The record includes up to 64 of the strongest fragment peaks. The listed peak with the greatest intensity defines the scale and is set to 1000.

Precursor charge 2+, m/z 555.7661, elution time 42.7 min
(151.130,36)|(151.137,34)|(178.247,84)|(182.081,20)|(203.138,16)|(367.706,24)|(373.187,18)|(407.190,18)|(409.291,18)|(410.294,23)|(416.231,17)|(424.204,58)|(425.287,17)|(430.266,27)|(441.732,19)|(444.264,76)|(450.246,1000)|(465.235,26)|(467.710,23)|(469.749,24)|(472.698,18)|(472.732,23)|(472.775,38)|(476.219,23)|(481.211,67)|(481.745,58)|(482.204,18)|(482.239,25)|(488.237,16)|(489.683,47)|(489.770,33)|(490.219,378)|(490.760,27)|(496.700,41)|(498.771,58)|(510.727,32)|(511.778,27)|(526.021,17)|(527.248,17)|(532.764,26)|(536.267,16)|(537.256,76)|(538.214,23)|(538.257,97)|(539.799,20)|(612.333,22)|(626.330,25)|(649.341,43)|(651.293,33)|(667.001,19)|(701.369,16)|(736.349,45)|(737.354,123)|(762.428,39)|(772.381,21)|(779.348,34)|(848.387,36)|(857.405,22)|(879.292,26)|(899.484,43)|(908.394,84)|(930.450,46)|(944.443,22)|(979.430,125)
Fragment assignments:
- y2 +AI, 203.138
- y8++, 482.239
- b4, 536.267
- b5 +D, 651.293
- b6 +Q, 779.348
- b7 +E, 908.394
- b8 +A, 979.430
- b8++, 490.219
- b8-H2O++, 481.211
Proposed sequence: FRMTDQEAI [99%]
PTMs: none
Chemical formula: C47H75N13O16S
Calculated mass: 1109.5175 Da
Precursor mass error: +0.1 ppm
Explained intensity: 21%
Source protein: Nucleophosmin (NPM1, P06748)
Location: 276-284
Measured neutral mass: 1109.518 Da
Stretches of unproven order: R2-T4

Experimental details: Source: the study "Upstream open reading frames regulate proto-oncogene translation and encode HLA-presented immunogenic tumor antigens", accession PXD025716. This one is from Homo sapiens. Conditions of this sample: material: CD34-enriched hematopoietic progenitor cells from mobilized blood; clinical group: benign (no hematological malignancy); extract: HLA class I peptides (W6/32 immunoaffinity); method: nano-LC-MS/MS, Orbitrap Fusion Lumos, CID, positive. No enzymatic digestion preceded the measurement of these peptides. Fragmentation | CID.